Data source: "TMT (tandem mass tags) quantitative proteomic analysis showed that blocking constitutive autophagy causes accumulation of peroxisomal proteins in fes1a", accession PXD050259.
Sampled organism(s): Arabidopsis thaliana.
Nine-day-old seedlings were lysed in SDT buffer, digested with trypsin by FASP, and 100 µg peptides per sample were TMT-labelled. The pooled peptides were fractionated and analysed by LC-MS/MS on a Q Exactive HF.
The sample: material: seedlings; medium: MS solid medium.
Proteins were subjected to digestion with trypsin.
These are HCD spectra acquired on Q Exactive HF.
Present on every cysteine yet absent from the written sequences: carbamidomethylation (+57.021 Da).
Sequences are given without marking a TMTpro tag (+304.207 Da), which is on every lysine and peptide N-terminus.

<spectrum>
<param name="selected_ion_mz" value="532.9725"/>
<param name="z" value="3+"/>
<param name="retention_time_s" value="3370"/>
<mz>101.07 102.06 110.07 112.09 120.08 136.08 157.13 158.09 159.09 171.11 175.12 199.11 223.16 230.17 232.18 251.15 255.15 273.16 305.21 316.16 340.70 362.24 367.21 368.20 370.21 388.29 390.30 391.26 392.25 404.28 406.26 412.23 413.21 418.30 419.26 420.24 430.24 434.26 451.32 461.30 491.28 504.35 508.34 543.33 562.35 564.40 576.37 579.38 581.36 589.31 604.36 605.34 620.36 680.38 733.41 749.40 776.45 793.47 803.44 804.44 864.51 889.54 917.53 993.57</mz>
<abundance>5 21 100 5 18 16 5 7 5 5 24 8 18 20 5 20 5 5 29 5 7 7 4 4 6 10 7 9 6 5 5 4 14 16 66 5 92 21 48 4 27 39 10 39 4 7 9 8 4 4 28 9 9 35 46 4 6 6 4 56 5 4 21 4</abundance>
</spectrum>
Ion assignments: [(175.12, "y1 +R"), (430.24, "y4 +PTG"), (543.33, "y5 +L"), (680.38, "y6 +H"), (340.70, "y6^2"), (793.47, "y7 +I"), (864.51, "y8 +A"), (434.26, "b1 +E"), (491.28, "b2 +G"), (604.36, "b3 +I"), (733.41, "b4 +E"), (804.44, "b5 +A"), (917.53, "b6 +I"), (158.09, "y1-17"), (316.16, "y3-17"), (412.23, "y4-18"), (413.21, "y4-17"), (776.45, "y7-17"), (406.26, "a1"), (576.37, "a3"), (171.11, "int(GI)"), (199.11, "int(PT)"), (223.16, "int(IH-28)"), (251.15, "int(IH)"), (102.06, "Imm-E"), (110.07, "Imm-H"), (112.09, "Imm-R-17"), (305.21, "cleaved tag")]
Sequence: EGIEAIHLPTGR - very high
Formula: C64[13C]7H118N18[15N]2O21 | Mass error: +0.0 ppm | Bond coverage: 9 of 11 | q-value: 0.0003 | Neutral mass: 1595.896 Da